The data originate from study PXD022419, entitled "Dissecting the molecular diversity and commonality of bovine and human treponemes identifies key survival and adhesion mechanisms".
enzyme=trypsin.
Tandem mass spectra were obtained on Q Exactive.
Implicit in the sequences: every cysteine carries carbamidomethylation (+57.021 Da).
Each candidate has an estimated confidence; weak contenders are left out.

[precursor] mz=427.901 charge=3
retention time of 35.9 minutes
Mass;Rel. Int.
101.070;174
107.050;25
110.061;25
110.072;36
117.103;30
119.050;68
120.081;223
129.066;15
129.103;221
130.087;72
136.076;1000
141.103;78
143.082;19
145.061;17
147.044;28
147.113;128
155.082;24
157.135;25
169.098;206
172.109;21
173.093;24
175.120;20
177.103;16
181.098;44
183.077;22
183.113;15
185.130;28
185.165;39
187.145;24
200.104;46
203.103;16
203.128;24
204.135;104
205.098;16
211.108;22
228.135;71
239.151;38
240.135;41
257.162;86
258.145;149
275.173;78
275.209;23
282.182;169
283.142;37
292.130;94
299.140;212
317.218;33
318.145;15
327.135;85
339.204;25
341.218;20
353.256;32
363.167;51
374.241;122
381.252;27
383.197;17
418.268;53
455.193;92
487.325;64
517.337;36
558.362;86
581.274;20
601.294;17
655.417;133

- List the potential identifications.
  1. YYQATPAIVQK - near certain

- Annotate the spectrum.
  {"y1": 147.113, "y2": 275.173, "y3": 374.241, "y4": 487.325, "y5": 558.362, "y6": 655.417, "b2": 327.135, "b3": 455.193, "y1-H2O": 129.103, "y1-NH3": 130.087, "y2-H2O": 257.162, "y2-NH3": 258.145, "a2": 299.140, "internal PA-CO": 141.103, "internal AT-H2O": 155.082, "internal AI-CO": 157.135, "internal PA": 169.098, "internal QA-CO": 172.109, "internal AT": 173.093, "internal AI": 185.130, "internal QA": 200.104, "internal VQ": 228.135, "internal PAI": 282.182, "internal YQ": 292.130, "internal IVQ": 341.218, "internal YQA": 363.167, "internal PAIV": 381.252, "immonium Q": 101.070, "immonium Y": 136.076}

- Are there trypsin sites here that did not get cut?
  No missed cleavages.